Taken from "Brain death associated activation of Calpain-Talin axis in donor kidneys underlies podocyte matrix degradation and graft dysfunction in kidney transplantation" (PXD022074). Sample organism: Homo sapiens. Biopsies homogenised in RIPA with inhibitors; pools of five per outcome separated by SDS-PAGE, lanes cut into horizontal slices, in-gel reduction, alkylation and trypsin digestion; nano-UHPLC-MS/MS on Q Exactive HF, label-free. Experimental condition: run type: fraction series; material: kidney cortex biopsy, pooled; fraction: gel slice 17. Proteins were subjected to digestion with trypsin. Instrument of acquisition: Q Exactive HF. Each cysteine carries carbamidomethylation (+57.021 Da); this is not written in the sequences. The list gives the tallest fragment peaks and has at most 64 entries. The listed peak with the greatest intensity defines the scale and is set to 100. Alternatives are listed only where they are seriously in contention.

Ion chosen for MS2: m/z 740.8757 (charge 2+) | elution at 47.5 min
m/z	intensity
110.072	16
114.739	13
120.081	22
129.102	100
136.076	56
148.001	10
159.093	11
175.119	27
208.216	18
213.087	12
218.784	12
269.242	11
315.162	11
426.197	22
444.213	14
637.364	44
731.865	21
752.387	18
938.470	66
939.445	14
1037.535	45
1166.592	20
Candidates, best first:
- EGKEVWDYVTVR (prob. 99%)
Chemical formula: C67H101N17O21; Theoretical neutral mass: 1479.7358 Da; Mass error: +0.7 ppm; From protein: Retinoid-inducible serine carboxypeptidase (SCPEP1, Q9HB40); Organism: Homo sapiens; Peptide ends: one end was not made by the enzyme; Order taken from the database: E1-K3, Y8-V11
Ions assigned: y7 938.470 | immonium Y 136.076 | y8 1037.535 | y5 637.364 | y1 175.119 | b4-H2O 426.197 | p-H2O 2+ 731.865 | y9 1166.592 | y6 752.387 | b4 444.213 | immonium W 159.093 | b3 315.162